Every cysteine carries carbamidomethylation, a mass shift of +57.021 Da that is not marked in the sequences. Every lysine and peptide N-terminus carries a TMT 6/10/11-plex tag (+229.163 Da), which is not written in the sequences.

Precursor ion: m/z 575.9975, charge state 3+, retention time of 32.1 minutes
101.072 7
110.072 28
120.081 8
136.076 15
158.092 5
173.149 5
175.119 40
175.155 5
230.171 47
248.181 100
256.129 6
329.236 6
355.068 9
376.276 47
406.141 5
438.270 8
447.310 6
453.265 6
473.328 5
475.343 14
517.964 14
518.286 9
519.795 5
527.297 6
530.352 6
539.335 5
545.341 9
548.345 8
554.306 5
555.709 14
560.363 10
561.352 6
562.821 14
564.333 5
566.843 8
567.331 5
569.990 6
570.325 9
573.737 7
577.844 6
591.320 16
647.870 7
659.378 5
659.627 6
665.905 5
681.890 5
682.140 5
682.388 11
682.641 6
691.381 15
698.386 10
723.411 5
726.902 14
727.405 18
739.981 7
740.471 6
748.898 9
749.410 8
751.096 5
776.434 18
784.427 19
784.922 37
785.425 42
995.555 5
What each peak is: y1 = 175.119; y5 = 545.341; y10^2 = 698.386; b4^2 = 453.265; b6^2 = 591.320; b7^2 = 647.870; b8^2 = 691.381; b9^2 = 726.902; b10^2 = 776.434; y1-NH3 = 158.092; b5-NH3^2 = 518.286; parent-H2O^3 = 569.990; parent-NH3^3 = 570.325; imm F = 120.081; whole tag = 230.171; b9^2 M+1 = 727.405
Potential peptides:
1. TCGKFEISAVR | confident
PTMs: only the fixed ones | Molecular formula: C70[13C]8H130N18[15N]2O21S | Precursor error: +3.3 ppm | Bond coverage: 7 of 10 | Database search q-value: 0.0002 | Protein: Phosphoglucomutase 2 (Pgm2, F7FLB2) | Species: Rattus norvegicus | Stretches of unproven order: C2-K4, F5-E6

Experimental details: Species sampled: Rattus norvegicus. The study asks how gonadotropin-releasing hormone (GnRH) stimulation changes protein abundance and protein phosphorylation in the rat adenohypophysis, in relation to FSH synthesis and secretion. Male rats received a GnRH analog (gonadorelin) or served as negative controls, three pooled replicates per group. Samples were TMT-labelled, combined, fractionated by high-pH HPLC and analysed for the proteome and an IMAC-enriched phosphoproteome. Sample details: material: adenohypophysis; multiplexed conditions: negative control and GnRH (gonadorelin) treated. Proteins were digested with trypsin. MS instrument: Q Exactive HF | fragmentation: HCD.